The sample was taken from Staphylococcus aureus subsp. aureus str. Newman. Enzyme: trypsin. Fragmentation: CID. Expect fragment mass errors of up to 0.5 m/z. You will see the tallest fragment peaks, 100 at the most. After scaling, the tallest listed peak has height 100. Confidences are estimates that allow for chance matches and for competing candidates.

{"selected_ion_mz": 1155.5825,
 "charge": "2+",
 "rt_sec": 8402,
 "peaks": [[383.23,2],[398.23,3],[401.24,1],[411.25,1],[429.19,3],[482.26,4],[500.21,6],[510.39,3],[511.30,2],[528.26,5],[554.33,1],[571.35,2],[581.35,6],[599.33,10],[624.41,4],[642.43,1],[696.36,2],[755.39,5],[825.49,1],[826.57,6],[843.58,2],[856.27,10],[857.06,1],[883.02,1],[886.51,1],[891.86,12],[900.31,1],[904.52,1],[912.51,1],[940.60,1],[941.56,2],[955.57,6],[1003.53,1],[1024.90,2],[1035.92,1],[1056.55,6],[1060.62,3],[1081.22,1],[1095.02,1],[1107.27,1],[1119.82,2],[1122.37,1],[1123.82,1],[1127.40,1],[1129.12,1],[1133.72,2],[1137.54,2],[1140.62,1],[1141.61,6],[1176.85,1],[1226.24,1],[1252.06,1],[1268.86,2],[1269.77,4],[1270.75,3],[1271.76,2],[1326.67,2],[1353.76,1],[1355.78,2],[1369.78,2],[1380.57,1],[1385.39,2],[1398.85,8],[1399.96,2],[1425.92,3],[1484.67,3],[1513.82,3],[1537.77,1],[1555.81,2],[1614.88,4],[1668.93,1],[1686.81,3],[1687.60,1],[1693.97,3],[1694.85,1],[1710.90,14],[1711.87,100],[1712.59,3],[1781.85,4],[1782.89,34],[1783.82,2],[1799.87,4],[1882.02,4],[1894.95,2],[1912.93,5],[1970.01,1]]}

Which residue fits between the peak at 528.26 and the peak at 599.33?
The distance between the peaks is 71.07, which fits the residue mass of alanine (A), 71.04.

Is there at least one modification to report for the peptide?
Yes. On the peptide: a heavy SILAC label on K20.

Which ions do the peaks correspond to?
1711.87 is y14; 1782.89 is y15; 891.86 is y15++; 856.27 is y14++; 599.33 is b6; 1398.85 is y11; 1141.61 is y9; 581.35 is b6-H2O; 500.21 is a5; 1056.55 is y18++; 955.57 is y8; 826.57 is y7; 1912.93 is b17; 755.39 is y6; 528.26 is b5; 1269.77 is y10; 1781.85 is b16-H2O; 1799.87 is b16; 1882.02 is y16; 624.41 is y5; 1614.88 is y13; 1513.82 is y12; 1270.75 is y10 13C; 510.39 is b5-H2O; 429.19 is b4; 1693.97 is y14-H2O; 1686.81 is b15; 1484.67 is b13; 398.23 is y3; 1399.96 is y11 13C; 1555.81 is b14; 941.56 is y16++; 1783.82 is y15 13C

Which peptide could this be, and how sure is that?
VVTEVAPTDEQWEAMLLGWK[+8.0142]
Assignment confidence: firm
Other candidates: none

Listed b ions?
b4, b5, b6, b13, b14, b15, b16 and b17.

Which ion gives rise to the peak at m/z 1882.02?
The signal at m/z 1882.02 corresponds to y16, namely the last 16 residues (VAPTDEQWEAMLLGWK), charge 1+.

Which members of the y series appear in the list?
y3, y5, y6, y7, y8, y9, y10, y11, y12, y13, y14, y15, y16 and y18.

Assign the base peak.
The peak at m/z 1711.87 is assigned to y14, which represents the last 14 residues (PTDEQWEAMLLGWK), charge 1+.